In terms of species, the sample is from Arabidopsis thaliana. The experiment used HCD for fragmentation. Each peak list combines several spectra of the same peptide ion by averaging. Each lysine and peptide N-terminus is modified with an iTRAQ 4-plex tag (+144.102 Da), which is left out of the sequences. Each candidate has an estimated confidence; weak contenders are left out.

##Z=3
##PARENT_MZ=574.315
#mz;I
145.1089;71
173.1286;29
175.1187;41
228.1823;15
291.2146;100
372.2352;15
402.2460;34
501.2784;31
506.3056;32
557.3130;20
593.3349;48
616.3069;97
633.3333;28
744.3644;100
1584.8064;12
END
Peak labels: intact tag at 145.1089; y1 at 291.2146; b2 at 372.2352; y2-17 at 402.2460; b3 at 501.2784; y3 at 506.3056; y4 at 593.3349; b4 at 616.3069; b5 at 744.3644
Top hit: LNEDQLASLSSQK, firm, 99%
Modifications: only the fixed ones | Theoretical neutral mass: 1719.9247 Da | Share of listed intensity explained: 78% | Source protein: Trigger factor-like protein TIG, Chloroplastic (TIG, Q8S9L5) | Species: Arabidopsis thaliana | Residues the ladder does not order: L1-N2, L6-L9, S11-Q12